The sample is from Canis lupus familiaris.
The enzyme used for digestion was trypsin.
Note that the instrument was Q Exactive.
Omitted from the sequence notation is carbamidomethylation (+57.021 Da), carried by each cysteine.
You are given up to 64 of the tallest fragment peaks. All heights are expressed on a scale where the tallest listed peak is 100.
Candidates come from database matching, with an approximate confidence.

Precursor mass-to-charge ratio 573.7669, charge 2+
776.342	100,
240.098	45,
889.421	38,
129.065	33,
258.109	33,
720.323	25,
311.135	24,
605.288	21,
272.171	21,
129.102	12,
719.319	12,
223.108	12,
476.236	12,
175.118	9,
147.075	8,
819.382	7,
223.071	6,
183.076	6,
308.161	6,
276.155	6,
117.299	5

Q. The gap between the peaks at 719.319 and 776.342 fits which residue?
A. The interval measures 57.023 and matches glycine (G), residue mass 57.021.

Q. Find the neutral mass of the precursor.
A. The m/z less the proton mass (1.00728), all multiplied by 2, is 1145.519 Da.

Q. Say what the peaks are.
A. 129.102 (y(1)-18); 240.098 (b(2)-18); 258.109 (b(2)); 276.155 (y(2)); 476.236 (y(4)); 719.319 (y(7)); 776.342 (y(8)); 889.421 (y(9))

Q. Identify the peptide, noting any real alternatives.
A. EQIGGGEAEEK
P(correct): 0.99
Runners-up: none

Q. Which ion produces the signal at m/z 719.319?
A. That peak, m/z 719.319, is y(7): the last 7 residues (GGEAEEK), charge 1+.